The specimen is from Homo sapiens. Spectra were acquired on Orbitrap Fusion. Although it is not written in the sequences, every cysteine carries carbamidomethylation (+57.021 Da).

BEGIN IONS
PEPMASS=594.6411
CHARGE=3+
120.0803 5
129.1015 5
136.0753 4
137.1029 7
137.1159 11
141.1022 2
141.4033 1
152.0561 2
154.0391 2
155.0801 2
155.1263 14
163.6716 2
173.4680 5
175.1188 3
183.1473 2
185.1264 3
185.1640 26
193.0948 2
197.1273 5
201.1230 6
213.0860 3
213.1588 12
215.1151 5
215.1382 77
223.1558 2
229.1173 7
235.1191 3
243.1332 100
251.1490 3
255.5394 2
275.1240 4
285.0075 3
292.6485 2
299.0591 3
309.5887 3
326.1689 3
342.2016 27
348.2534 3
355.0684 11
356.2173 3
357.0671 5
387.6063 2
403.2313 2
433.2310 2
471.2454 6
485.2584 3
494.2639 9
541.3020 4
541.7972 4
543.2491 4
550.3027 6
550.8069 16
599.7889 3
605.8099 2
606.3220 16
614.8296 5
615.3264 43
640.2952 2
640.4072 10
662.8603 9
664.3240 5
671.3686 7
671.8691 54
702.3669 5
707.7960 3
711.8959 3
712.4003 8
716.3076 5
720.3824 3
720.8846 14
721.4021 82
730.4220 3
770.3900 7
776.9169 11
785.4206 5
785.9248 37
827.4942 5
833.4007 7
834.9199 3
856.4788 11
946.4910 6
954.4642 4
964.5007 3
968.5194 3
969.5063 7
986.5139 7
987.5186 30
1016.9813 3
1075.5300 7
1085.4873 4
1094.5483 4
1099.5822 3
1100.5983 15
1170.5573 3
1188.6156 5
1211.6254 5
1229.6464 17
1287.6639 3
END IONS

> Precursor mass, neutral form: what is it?
1780.901 Da; that is (m/z − 1.00728) times 3.

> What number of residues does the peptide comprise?
Residues: 15.

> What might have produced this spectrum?
IEVIEIMTDR(+10)GS(ph)GK(+8)K(+8)
Assignment confidence: 0.95
Also possible: none close

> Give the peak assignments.
y1-H2O 137.1159; y1 155.1263; internal VI-CO 185.1640; internal EV-CO 201.1230; internal VI 213.1588; a2 215.1382; internal EV 229.1173; b2 243.1332; b3 342.2016; y3 348.2534; internal IEI 356.2173; internal EVIE 471.2454; y9-H3PO4^2 494.2639; y9^2 543.2491; y10-H3PO4^2 550.8069; y10^2 599.7889; b10^2 605.8099; y11-H3PO4^2 615.3264; y6-H3PO4 640.4072; y11^2 664.3240; y12-H3PO4^2 671.8691; y6-H2O 720.3824; y12^2 720.8846; y13-H3PO4^2 721.4021; y13^2 770.3900; y14-H3PO4^2 785.9248; y14^2 834.9199; y8-H3PO4 856.4788; y8 954.4642; y9-H3PO4 987.5186; y9 1085.4873; y10-H3PO4 1100.5983; y11-H3PO4 1229.6464

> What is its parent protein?
Heterogeneous nuclear ribonucleoprotein A1 (HNRNPA1, P09651), residues 131 to 145 (other genes whose proteins hold it: 2).